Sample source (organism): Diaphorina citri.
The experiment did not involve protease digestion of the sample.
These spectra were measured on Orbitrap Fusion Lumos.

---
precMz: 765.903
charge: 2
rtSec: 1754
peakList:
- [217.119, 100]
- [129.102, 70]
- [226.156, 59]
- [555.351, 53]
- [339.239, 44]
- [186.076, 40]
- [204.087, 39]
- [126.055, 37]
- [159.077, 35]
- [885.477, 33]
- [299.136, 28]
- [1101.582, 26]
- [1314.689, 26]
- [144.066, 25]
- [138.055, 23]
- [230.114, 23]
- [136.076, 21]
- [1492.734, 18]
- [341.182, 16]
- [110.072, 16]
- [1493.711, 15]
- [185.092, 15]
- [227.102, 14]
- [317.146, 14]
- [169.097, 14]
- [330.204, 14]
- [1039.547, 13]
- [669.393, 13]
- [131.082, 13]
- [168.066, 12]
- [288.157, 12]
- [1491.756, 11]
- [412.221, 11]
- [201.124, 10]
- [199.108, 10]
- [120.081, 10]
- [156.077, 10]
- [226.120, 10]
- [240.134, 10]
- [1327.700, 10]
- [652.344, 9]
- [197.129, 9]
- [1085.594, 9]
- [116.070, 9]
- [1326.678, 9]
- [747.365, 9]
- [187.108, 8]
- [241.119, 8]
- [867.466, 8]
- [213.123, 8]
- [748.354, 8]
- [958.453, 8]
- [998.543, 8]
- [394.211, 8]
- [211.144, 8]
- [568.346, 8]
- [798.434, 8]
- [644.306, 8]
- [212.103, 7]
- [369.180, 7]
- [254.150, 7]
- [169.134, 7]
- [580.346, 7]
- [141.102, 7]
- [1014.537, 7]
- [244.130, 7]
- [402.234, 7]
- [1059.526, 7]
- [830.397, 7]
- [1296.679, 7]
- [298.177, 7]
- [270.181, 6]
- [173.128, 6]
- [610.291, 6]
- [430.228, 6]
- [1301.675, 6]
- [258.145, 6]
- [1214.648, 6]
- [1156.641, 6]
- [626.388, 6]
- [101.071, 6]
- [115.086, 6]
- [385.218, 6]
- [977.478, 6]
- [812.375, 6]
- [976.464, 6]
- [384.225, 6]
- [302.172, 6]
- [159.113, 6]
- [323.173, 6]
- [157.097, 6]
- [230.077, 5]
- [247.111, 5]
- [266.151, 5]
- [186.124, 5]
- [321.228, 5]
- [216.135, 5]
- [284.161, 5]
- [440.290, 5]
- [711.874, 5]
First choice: SAASLSETTQPKLPT
Match confidence: 0.99
Mods: none; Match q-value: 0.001; Protein: Proteoglycan 4-like (LOC103524980, A0A3Q0INY9); Protein positions: 222-236; Protein's organism: Diaphorina citri; Residues the ladder does not order: S1-A2, E7-Q10, P11-K12, P14-T15
Labelled peaks: {"101.07": "immonium Q", "131.08": "a2", "159.08": "b2", "199.11": "y2-H2O", "212.10": "b3-H2O", "217.12": "y2", "230.11": "b3", "288.16": "int. SLS", "299.14": "b4-H2O", "317.15": "b4", "330.20": "y3", "339.24": "int. PKL", "384.23": "y7-NH3(2+)", "402.23": "a5", "412.22": "b5-H2O", "430.23": "b5", "440.29": "y4-H2O", "555.35": "y5", "830.40": "b9-H2O", "958.45": "b10-H2O", "976.46": "b10", "1014.54": "y9", "1101.58": "y10", "1214.65": "y11", "1296.68": "b13-H2O", "1314.69": "b13"}